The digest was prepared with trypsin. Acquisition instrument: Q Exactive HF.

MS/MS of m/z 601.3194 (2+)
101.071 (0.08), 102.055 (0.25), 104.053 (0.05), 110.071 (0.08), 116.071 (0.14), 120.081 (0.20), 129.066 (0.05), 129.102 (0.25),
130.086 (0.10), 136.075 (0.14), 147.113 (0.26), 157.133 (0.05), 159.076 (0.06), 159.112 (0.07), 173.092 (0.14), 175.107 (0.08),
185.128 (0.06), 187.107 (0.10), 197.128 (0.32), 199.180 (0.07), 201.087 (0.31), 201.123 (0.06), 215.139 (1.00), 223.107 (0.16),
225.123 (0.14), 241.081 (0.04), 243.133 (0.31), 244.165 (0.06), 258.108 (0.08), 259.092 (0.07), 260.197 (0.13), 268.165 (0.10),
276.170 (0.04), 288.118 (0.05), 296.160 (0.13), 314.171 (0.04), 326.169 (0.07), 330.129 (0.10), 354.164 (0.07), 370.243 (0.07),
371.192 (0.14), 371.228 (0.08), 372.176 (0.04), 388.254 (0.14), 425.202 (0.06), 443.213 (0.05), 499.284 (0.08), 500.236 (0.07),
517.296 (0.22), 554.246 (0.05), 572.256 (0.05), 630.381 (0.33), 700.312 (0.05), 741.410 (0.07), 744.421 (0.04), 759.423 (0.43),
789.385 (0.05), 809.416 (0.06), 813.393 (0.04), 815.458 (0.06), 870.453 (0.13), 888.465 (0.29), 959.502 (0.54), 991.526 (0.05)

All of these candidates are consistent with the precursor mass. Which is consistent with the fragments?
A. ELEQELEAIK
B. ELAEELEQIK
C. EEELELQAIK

Candidate B, ELAEELEQIK. Matching the b and y ions to the spectrum gives 6 for A, 12 for B and 3 for C.

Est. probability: 99%
Ions assigned: 101.071 = imm(Q) | 102.055 = a1 | 129.102 = y1-H2O | 130.086 = y1-NH3 | 147.113 = y1 | 157.133 = internal-LA-CO | 173.092 = internal-AE-CO | 185.128 = internal-LA | 201.087 = internal-AE | 215.139 = a2 | 225.123 = b2-H2O | 241.081 = internal-EE-H2O | 243.133 = b2 | 258.108 = internal-EQ | 259.092 = internal-EE | 260.197 = y2 | 296.160 = b3-H2O | 314.171 = b3 | 330.129 = internal-AEE | 354.164 = internal-EEL-H2O | 370.243 = y3-H2O | 371.192 = internal-LEQ | 371.228 = y3-NH3 | 372.176 = internal-EEL | 388.254 = y3 | 425.202 = b4-H2O | 443.213 = b4 | 499.284 = y4-H2O | 500.236 = internal-ELEQ | 517.296 = y4 | 554.246 = b5-H2O | 572.256 = b5 | 630.381 = y5 | 741.410 = y6-H2O | 759.423 = y6 | 870.453 = y7-H2O | 888.465 = y7 | 959.502 = y8